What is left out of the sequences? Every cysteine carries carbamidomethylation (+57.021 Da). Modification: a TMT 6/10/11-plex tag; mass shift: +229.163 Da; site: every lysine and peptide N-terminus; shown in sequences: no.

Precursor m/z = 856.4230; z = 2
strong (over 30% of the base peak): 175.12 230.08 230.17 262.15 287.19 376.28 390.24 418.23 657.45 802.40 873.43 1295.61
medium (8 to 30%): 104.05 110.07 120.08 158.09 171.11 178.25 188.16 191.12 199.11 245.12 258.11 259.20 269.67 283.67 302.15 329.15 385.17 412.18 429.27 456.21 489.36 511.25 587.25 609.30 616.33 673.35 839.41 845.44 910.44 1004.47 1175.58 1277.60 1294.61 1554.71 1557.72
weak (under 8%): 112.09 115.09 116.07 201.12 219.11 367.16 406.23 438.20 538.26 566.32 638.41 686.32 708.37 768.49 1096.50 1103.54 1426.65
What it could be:
- GMPTGEAMVAFESR, probability 99%
Monoisotopic mass: 1710.8272 Da
Error: +2.5 ppm
Backbone bonds with an ion: 11 of 13
Source protein: RNA-binding protein 12 (RBM12, Q9NTZ6)
Species: Homo sapiens
Observed mass: 1710.831 Da
Peak annotations:
104.05  immonium M
112.09  immonium R-NH3
120.08  immonium F
158.09  y1-NH3+
171.11  internal VA
175.12  y1+
191.12  internal AF-CO
199.11  internal PT
219.11  internal AF
230.17  whole tag
245.12  y2-NH3+
258.11  internal GEA
259.20  a1+
262.15  y2+
287.19  b1+
302.15  internal AMV
385.17  internal PTGE
390.24  a2+
418.23  b2+
456.21  internal PTGEA
538.26  y4+
587.25  internal PTGEAM
609.30  y5+
616.33  b4+
673.35  b5+
708.37  y6+
802.40  b6+
839.41  y7+
845.44  a7+
873.43  b7+
910.44  y8+
1004.47  b8+
1096.50  y10+
1103.54  b9+
1294.61  y12+

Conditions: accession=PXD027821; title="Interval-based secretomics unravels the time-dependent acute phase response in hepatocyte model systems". Sample source (organism): Homo sapiens. Recorded for this sample: material: secretome (cell culture supernatant). Proteins were proteolysed with trypsin. Run on Q Exactive.